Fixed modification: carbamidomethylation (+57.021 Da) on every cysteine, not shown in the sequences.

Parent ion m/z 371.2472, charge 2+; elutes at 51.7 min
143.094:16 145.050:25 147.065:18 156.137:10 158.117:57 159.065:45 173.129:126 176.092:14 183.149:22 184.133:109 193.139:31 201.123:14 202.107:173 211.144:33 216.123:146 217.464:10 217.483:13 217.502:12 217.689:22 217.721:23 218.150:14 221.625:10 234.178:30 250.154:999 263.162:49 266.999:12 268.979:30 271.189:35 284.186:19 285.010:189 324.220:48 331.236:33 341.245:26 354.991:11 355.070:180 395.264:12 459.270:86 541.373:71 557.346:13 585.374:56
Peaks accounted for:
* 218.150 = y(2) +AK
* 331.236 = y(3) +L
* 541.373 = y(5) +PI
* 271.189 = y(5)++
* 201.123 = b(2) +SI
* 173.129 = a(2)
Top candidate: SIPILAK
Match confidence: fair

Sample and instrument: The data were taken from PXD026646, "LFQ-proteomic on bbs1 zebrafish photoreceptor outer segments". This one is from Danio rerio. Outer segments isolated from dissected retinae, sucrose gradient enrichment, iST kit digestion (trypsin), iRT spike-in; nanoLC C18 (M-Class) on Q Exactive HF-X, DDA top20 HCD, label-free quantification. Sample details: material: photoreceptor outer segments (retina); genotype: wild type sibling; time: adult, 5 months; extract: sucrose gradient enriched outer segments. The protease here was trypsin. Method used for fragmentation: HCD.